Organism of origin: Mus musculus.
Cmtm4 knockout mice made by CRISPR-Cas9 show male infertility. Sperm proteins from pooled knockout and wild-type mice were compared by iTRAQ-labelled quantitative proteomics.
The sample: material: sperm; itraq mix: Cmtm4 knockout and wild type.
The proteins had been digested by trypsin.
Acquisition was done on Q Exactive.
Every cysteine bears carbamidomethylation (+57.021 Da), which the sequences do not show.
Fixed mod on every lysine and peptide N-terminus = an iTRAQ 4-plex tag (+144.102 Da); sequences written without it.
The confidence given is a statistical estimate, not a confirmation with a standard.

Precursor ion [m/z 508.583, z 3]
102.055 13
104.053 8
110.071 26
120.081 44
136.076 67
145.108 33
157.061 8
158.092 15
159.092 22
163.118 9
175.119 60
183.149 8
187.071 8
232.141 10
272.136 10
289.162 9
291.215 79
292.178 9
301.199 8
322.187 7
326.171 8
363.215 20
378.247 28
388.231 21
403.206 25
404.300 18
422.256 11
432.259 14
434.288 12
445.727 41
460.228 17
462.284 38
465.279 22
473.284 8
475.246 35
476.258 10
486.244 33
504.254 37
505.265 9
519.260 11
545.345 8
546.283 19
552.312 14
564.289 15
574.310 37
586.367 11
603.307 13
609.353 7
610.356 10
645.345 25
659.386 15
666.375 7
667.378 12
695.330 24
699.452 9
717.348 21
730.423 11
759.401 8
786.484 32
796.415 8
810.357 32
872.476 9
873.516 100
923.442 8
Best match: SGNTPLDMNQFR
Estimated confidence: confident, 99%
Modified residues: only the fixed ones
Formula: C61[13C]3H102N19[15N]O21S
Theoretical neutral mass: 1522.7320 Da
Source protein: Peroxisomal carnitine O-octanoyltransferase (Crot, Q9DC50)
Location: 149-160
Taxon: Mus musculus
Precursor neutral mass: 1522.727 Da
Order taken from the database: N9-Q10
Annotated peaks: 104.053 [imm. M] | 120.081 [imm. F] | 145.108 [intact tag] | 158.092 [y1-NH3] | 175.119 [y1] | 232.141 [b1] | 289.162 [b2] | 322.187 [y2] | 326.171 [internal PLD] | 403.206 [b3] | 476.258 [a4] | 486.244 [b4-H2O] | 504.254 [b4] | 564.289 [y4] | 695.330 [y5] | 810.357 [y6] | 923.442 [y7]